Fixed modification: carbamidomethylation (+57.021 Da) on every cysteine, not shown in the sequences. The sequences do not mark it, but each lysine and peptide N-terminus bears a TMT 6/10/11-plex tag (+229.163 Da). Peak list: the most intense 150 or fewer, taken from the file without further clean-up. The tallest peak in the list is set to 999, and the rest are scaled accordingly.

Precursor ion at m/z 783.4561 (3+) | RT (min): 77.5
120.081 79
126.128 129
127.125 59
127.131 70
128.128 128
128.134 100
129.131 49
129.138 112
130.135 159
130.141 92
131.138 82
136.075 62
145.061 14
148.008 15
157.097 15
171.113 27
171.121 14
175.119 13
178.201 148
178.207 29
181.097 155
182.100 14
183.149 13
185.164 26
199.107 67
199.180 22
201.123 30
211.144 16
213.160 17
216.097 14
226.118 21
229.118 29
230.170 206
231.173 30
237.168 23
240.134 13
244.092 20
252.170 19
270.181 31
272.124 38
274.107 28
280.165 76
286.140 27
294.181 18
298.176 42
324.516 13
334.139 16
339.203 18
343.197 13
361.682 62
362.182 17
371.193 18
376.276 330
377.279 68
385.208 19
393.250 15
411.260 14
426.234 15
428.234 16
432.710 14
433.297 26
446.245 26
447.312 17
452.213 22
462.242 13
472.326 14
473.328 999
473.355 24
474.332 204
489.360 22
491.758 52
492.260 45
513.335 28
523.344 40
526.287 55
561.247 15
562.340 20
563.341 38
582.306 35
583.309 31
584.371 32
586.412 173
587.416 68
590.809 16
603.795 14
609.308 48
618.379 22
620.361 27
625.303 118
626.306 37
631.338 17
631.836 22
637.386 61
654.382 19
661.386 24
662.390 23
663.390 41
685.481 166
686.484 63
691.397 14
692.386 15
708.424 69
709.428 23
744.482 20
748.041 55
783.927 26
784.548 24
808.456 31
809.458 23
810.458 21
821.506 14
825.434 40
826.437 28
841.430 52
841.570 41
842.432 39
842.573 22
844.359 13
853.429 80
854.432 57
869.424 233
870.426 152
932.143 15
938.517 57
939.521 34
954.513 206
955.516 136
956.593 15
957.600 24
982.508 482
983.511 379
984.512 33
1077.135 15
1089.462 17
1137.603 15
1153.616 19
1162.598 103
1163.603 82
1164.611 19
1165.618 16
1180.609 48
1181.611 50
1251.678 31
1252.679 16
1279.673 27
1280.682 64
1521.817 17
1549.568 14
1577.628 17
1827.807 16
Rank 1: ESYP(+15.99)FLPTVIDGVVLPK 0.75
Precursor neutral mass: 2347.346 Da
Fragment annotation: 120.081 Imm-F, 126.128 tag reporter, 127.125 tag reporter, 127.131 tag reporter, 128.128 tag reporter, 128.134 tag reporter, 129.131 tag reporter, 129.138 tag reporter, 130.135 tag reporter, 130.141 tag reporter, 131.138 tag reporter, 136.075 Imm-Y, 157.097 int(GV), 171.113 int(PT-CO), 181.097 int(PT-H2O), 182.100 int(PT-H2O) isotope, 183.149 int(LP-CO), 185.164 int(VI-CO), 199.107 int(PT), 201.123 int(TV), 211.144 int(LP), 213.160 int(VI), 229.118 int(ID), 230.170 intact tag, 231.173 intact tag isotope, 237.168 y2++, 272.124 int(DGV), 280.165 int(PTV-H2O), 286.140 int(IDG), 298.176 int(PTV), 371.193 int(DGVV), 376.276 y1, 377.279 y1 isotope, 385.208 int(VIDG), 411.260 int(LPTV), 428.234 b2-H2O, 446.245 b2, 473.328 y2, 474.332 y2 isotope, 526.287 int(PTVID), 583.309 int(PTVIDG), 586.412 y3, 587.416 y3 isotope, 609.308 b3, 685.481 y4, 686.484 y4 isotope, 841.430 a5, 841.570 y6, 842.432 a5 isotope, 842.573 y6 isotope, 869.424 b5, 870.426 b5 isotope, 954.513 a6, 955.516 a6 isotope, 956.593 y7, 982.508 b6, 983.511 b6 isotope, 984.512 b6 2nd isotope, 1162.598 b8-H2O, 1163.603 b8-H2O isotope, 1164.611 b8-H2O 2nd isotope, 1165.618 b8-H2O 3rd isotope, 1180.609 b8, 1181.611 b8 isotope, 1251.678 a9, 1252.679 a9 isotope, 1279.673 b9

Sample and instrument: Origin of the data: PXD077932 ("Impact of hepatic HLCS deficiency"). Species sampled: Mus musculus. The enzyme used for digestion was trypsin. Peptides were fragmented with HCD and the spectra were recorded on Orbitrap Fusion Lumos.